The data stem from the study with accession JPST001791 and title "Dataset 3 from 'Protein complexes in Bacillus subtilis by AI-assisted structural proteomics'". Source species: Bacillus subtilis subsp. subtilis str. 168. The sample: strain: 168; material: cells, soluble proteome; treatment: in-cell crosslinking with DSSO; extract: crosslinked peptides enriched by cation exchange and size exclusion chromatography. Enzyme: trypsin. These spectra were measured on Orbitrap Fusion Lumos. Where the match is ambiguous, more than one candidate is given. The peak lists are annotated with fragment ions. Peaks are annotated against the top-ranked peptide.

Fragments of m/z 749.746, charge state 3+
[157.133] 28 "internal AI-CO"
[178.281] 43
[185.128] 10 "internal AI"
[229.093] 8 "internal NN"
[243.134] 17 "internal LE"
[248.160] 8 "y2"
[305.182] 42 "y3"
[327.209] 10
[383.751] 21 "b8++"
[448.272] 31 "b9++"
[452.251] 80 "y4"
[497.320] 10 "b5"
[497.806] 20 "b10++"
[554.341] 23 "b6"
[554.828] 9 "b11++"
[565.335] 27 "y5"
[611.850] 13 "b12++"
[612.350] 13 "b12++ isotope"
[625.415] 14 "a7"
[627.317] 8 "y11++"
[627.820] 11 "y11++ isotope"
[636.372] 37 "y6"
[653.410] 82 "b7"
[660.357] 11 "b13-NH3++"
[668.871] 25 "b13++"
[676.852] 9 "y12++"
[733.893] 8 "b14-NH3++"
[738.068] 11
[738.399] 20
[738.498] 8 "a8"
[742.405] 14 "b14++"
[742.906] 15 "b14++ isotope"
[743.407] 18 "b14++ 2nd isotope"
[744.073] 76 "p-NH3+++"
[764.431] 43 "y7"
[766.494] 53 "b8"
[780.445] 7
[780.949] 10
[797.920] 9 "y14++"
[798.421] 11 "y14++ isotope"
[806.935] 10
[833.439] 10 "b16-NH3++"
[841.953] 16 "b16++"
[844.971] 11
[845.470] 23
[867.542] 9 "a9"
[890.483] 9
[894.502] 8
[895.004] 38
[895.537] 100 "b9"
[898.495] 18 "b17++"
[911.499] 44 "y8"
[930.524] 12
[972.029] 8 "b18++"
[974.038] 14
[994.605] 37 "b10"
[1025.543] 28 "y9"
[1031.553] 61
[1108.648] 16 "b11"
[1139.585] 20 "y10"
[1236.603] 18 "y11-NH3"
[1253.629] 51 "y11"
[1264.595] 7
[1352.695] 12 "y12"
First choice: RLGAVGVLEVNNNFQAIFGTK
ID confidence: almost certain, 99%
Modified residues: none
Molecular formula: C101H163N29O29
Theoretical neutral mass: 2246.2172 Da
Explained intensity: 80%
Backbone bonds with an ion: 15 of 20
Protein's organism: Bacillus subtilis
Measured neutral mass: 2246.216 Da
Residues whose order the peaks leave open: R1-V5, T20-K21